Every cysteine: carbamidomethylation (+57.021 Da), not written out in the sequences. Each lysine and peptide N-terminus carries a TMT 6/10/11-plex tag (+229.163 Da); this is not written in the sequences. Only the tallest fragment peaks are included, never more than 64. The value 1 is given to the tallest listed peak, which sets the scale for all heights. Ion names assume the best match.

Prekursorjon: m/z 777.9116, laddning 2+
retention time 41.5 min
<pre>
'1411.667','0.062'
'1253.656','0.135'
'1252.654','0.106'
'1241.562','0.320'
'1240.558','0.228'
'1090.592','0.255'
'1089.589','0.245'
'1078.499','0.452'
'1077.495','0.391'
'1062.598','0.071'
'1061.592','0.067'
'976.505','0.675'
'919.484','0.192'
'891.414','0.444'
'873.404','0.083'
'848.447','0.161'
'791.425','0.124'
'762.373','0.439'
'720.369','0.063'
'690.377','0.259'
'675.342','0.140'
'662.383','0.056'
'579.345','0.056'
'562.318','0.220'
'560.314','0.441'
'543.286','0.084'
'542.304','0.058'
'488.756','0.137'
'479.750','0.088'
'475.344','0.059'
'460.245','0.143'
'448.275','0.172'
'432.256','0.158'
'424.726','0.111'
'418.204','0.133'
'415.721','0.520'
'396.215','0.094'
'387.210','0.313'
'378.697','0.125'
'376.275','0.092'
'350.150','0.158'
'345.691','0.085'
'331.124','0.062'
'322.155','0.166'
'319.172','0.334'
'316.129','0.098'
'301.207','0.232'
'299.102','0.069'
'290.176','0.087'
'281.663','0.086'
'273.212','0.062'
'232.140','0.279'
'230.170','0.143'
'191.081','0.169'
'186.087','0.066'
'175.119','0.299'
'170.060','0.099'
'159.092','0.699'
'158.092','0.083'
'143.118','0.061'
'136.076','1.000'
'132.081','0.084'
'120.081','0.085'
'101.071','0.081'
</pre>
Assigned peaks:
- y_1, 175.119
- b_1, 301.207
- cleaved tag, 230.170
- y_3, 418.204
- imm. F, 120.081
- y_1-NH3, 158.092
- imm. Q, 101.071
- a_1, 273.212
Rank 1: AISQFFVDQDR
Estimated confidence: good
PTMs: only the fixed ones | Theoretical neutral mass: 1553.8041 Da | Matched intensity: 9% | Bond coverage: 3 of 10 | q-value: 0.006 | Protein: Aliphatic sulfonate ABC transporter (DQK91_10350, A0A6P1ZJ64) | Observed mass: 1553.809 Da | Residues the ladder does not order: I2-D8, Q9-D10
Probable second peptide in the scan: AFNQTGAGLYWESDQLSGR, 3+, precursor 777.05. Ions: y_2 232.140, y_3 319.172, y_4 432.256, b_2 448.275, y_5 560.314, b_3 562.318, y_6 675.342, b_4 690.377, y_7 762.373, b_5 791.425, b_6 848.447, y_8 891.414, b_7 919.484, b_8 976.505, y_9 1077.495, b_9 1089.589, y_10 1240.558, b_10 1252.654

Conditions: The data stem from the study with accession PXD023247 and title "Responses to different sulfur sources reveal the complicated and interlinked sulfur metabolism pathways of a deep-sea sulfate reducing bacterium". Derived from Oceanidesulfovibrio marinus. Sample conditions: run type: fraction series; strain: CS1; material: cells. Proteolysis: trypsin. How were the spectra acquired? On Q Exactive Plus, using HCD.